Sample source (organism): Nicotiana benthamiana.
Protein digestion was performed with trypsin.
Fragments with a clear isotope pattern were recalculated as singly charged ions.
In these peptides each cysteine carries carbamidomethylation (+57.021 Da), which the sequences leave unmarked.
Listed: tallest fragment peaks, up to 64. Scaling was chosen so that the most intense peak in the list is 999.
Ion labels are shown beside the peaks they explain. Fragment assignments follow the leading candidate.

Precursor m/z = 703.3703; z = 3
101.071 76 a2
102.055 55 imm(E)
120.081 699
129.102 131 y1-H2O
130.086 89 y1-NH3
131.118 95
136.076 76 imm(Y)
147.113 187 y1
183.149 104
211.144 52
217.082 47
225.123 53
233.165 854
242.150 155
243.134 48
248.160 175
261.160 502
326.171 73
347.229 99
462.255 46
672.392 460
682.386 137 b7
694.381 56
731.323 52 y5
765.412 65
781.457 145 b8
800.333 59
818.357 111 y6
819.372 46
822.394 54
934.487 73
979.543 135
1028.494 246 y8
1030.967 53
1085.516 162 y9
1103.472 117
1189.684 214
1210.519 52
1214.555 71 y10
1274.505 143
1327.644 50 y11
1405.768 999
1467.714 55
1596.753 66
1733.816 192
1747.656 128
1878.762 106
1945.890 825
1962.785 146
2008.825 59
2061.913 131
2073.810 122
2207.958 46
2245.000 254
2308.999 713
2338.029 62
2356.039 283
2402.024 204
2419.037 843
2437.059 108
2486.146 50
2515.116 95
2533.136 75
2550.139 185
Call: GAAIQQIVLEGPLSEEYYK 0.85
Modified residues: none
Monoisotopic mass: 2107.0837 Da
Precursor mass error: +2.5 ppm
Intensity explained: 13%
Cleavages seen: 8 of 18
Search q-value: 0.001
Neutral mass: 2107.089 Da
Peptide ends: one end was not made by the enzyme
Order not fixed by the main ion series: G1-I7, P12-L13, E15-Y18